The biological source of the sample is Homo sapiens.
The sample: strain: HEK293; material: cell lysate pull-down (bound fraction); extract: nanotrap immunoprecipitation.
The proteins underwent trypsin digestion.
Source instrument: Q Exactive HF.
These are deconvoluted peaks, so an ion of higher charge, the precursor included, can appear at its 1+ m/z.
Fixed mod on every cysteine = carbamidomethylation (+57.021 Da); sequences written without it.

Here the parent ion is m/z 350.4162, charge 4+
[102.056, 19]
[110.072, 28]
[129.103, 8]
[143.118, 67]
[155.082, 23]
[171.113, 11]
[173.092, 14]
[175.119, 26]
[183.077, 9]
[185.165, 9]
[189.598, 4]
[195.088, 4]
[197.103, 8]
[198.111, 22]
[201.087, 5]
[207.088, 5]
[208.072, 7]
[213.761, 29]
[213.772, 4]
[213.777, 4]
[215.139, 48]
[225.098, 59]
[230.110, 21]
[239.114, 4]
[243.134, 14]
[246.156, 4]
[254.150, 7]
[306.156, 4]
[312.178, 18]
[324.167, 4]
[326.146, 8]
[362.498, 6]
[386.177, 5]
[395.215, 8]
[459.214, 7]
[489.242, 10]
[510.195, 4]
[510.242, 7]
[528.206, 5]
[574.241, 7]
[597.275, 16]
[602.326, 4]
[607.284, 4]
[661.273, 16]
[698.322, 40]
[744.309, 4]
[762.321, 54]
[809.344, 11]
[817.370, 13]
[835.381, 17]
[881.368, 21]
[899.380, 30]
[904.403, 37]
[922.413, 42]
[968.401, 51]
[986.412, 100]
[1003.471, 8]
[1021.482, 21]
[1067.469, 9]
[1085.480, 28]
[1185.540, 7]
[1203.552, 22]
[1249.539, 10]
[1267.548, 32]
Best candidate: LEAVSHTSDM[Oxidation]HR
Confidence: 99%
Molecular formula: C56H91N19O21S
Monoisotopic mass: 1397.6358 Da
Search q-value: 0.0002
Protein: Adenylyl cyclase-associated protein 1 (CAP1, Q01518)
Position in protein: 18-29
Organism: Homo sapiens
Residues the ladder does not order: L1-E2
Fragment ions:
ion	m/z
imm. E	102.056
imm. H	110.072
int(AV-CO)	143.118
int(AV)	171.113
int(EA-CO)	173.092
y1	175.119
int(EA-H2O)	183.077
int(SH-CO)	197.103
y3-CH4SO²⁺	198.111
int(EA)	201.087
int(SH-H2O)	207.088
a2	215.139
int(SH)	225.098
y3²⁺	230.110
int(HT)	239.114
b2	243.134
int(VSH-H2O)	306.156
y2	312.178
int(VSH)	324.167
int(SHT)	326.146
y9³⁺	362.498
y10³⁺	386.177
y3-CH4SO	395.215
y3	459.214
y4-CH4SO	510.242
y4	574.241
y5-CH4SO	597.275
y5	661.273
y6-CH4SO	698.322
y6-H2O	744.309
y6	762.321
y7-CH4SO	835.381
y7-H2O	881.368
y7	899.380
y8-CH4SO	922.413
y8-H2O	968.401
y8	986.412
y9-CH4SO	1021.482
y9-H2O	1067.469
y9	1085.480
y11-H2O	1267.548